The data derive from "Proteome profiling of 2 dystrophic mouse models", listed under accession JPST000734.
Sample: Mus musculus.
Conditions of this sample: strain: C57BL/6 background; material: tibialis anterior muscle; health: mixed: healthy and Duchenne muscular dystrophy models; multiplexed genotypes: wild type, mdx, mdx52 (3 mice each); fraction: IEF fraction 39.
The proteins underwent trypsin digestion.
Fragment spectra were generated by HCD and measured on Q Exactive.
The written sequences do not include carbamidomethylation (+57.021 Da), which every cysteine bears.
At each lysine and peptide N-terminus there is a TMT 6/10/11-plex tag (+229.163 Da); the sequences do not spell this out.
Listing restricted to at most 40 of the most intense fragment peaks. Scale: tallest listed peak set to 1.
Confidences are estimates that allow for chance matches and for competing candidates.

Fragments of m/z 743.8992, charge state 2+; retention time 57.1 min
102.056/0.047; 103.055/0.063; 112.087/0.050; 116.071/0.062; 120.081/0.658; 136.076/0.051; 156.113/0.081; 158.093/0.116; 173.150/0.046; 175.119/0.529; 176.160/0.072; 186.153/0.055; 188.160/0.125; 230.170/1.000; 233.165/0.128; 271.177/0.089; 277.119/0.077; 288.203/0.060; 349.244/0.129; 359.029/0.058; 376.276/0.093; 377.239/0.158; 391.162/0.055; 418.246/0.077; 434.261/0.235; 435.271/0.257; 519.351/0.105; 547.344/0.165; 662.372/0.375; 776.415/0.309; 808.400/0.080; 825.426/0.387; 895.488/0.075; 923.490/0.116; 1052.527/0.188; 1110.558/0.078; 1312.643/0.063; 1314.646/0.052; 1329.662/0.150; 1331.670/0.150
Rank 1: FGIDNFEFIR
How sure: 99%
PTMs: only the fixed ones; Molecular formula: C68[13C]4H104N15[15N]O18; Precursor mass error: +1.3 ppm; Matched intensity: 81%; From protein: Protein kinase C eta type (Prkch, P23298); Protein positions: 350-359; Organism: Mus musculus; Measured neutral mass: 1485.784 Da
Peak identities:
immonium E	102.056
immonium R-NH3	112.087
immonium F	120.081
y1-NH3	158.093
y1	175.119
cleaved tag	230.170
y2-NH3	271.177
int. FE	277.119
y2	288.203
a1	349.244
b1	377.239
int. NFE	391.162
y3-NH3	418.246
b2	434.261
y3	435.271
a3	519.351
b3	547.344
b4	662.372
b5	776.415
y6-NH3	808.400
y6	825.426
a6	895.488
b6	923.490
b7	1052.527
y9	1110.558